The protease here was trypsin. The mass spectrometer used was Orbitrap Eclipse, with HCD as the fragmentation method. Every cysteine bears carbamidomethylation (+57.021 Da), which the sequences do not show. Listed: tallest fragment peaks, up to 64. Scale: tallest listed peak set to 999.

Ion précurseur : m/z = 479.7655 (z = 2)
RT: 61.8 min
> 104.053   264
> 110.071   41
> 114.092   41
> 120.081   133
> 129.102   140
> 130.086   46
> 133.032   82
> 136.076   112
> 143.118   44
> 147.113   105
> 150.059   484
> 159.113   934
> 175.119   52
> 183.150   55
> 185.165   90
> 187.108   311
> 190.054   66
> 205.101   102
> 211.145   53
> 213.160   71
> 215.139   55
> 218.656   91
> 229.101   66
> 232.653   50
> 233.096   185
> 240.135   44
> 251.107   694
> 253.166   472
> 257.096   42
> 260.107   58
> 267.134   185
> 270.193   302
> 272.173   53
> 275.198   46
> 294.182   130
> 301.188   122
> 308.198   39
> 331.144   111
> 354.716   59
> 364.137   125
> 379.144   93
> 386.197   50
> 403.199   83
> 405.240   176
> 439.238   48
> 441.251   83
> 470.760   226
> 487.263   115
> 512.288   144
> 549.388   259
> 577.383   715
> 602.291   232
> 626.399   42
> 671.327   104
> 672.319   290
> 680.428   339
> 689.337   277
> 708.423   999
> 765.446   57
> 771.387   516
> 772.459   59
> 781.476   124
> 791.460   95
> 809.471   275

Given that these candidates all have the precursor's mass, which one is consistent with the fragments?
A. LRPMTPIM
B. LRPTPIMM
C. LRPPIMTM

It is C, LRPPIMTM. A count of matched b and y ions gives 5 for A, 5 for B and 10 for C.

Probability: 98%
Fragment matches:
m/z 104.053: Imm-M
m/z 150.059: y1
m/z 183.150: internal PI-CO
m/z 211.145: internal PI
m/z 232.653: b4^2+
m/z 233.096: y2-H2O
m/z 251.107: y2
m/z 253.166: b2-NH3
m/z 270.193: b2
m/z 308.198: internal PPI
m/z 354.716: b6^2+
m/z 364.137: y3-H2O
m/z 405.240: b7^2+
m/z 439.238: internal PPIM
m/z 470.760: precursor-H2O^2+
m/z 549.388: a5
m/z 577.383: b5
m/z 671.327: y6-H2O
m/z 680.428: a6
m/z 689.337: y6
m/z 708.423: b6
m/z 781.476: a7
m/z 791.460: b7-H2O
m/z 809.471: b7